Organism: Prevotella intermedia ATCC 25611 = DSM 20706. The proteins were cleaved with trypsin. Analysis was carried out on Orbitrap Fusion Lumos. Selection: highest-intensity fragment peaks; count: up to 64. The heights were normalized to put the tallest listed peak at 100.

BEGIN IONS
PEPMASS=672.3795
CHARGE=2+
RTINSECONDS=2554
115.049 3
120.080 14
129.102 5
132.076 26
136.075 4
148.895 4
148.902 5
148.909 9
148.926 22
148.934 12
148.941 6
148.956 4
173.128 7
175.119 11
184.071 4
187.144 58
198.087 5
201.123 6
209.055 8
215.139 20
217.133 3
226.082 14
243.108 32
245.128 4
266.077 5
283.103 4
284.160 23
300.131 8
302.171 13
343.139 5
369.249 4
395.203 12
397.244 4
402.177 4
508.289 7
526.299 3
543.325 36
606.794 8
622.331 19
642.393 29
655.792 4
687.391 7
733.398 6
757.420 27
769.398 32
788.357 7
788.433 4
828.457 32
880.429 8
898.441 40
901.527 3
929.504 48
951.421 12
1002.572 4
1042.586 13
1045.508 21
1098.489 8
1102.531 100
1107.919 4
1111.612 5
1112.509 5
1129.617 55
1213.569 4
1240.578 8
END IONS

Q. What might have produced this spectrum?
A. TISLTADVPLSAR - very high, 99%

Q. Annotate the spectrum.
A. 173.128 [int(IS-28)]; 175.119 [y1]; 187.144 [a2]; 201.123 [int(IS)]; 215.139 [b2]; 284.160 [b3-18]; 302.171 [b3]; 397.244 [b4-18]; 526.299 [y5-17]; 543.325 [y5]; 642.393 [y6]; 757.420 [y7]; 828.457 [y8]; 929.504 [y9]; 1042.586 [y10]; 1111.612 [y11-18]; 1129.617 [y11]

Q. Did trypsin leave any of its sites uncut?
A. Zero.

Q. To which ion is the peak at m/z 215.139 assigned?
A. The peak at m/z 215.139 is assigned to b2, which represents the first 2 residues (TI), charge 1+.